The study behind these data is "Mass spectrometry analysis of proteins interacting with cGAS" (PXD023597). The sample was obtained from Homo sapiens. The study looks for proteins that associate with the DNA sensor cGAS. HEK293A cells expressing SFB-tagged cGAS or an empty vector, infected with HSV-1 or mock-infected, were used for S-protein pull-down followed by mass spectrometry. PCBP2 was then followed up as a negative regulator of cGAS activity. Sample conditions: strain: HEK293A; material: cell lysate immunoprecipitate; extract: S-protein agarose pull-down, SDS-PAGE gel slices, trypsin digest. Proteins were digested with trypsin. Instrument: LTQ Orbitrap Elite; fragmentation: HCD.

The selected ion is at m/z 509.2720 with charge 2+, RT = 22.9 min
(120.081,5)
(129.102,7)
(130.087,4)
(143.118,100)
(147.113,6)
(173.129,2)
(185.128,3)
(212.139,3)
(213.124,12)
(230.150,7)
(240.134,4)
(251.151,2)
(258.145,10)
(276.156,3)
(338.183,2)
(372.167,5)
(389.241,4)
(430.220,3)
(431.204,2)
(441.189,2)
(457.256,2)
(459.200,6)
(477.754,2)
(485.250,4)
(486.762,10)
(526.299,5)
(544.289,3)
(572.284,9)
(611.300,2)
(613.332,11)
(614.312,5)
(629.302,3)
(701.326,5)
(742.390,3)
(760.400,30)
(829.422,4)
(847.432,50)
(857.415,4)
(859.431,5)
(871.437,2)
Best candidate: (cam)-LSFSHIEK
Chance of being right: 0.80
Measured neutral mass: 1016.529 Da
Marked peaks: 120.081 Imm-F; 129.102 y1-H2O; 130.087 y1-NH3; 143.118 a1; 147.113 y1; 230.150 a2; 240.134 b2-H2O; 251.151 internal HI; 258.145 b2; 276.156 y2; 338.183 internal SHI; 372.167 internal FSH; 389.241 y3; 459.200 internal SFSH; 485.250 internal FSHI; 526.299 y4; 611.300 b5-H2O; 613.332 y5; 629.302 b5; 742.390 b6; 760.400 y6; 829.422 y7-H2O; 847.432 y7; 871.437 b7